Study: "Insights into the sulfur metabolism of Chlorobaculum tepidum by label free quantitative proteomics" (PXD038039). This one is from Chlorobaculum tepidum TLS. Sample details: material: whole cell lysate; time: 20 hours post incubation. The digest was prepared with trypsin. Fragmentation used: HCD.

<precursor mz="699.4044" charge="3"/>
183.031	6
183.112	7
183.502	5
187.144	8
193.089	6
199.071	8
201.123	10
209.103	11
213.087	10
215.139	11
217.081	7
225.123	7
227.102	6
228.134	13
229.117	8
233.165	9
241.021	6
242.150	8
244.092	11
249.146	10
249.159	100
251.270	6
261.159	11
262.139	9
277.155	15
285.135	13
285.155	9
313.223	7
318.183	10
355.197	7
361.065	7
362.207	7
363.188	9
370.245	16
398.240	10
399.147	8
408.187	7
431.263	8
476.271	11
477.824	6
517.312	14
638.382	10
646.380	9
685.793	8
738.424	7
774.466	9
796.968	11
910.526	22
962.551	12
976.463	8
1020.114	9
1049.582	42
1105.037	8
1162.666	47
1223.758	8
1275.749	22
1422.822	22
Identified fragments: 249.159: a2 | 1162.666: y11 | 1049.582: y10 | 910.526: y18 2+ | 1275.749: y12 | 1422.822: y13 | 277.155: b2 | 228.134: int LGG | 962.551: y9 | 261.159: int LF | 476.271: y4 | 215.139: int LT | 796.968: y15 2+ | 638.382: y12 2+ | 318.183: int GLF | 201.123: int LS | 646.380: y6 | 774.466: y7 | 233.165: int LF-CO | 262.139: y2 | 285.155: int GGLG | 363.188: y3 | 199.071: int TD-H2O | 431.263: int LGLF | 187.144: int LT-CO | 183.112: int LS-H2O | 217.081: int TD
First choice: YLGGLGLFILSTSKGILTDK
P(correct): 99%
PTMs: none; Elemental formula: C98H162N22O28; Explained intensity: 65%; Taxon: Chlorobaculum tepidum; Observed mass: 2095.191 Da; Order taken from the database: Y1-L2, G3-L5, G6-L7, T12-S13, G15-I16, D19-K20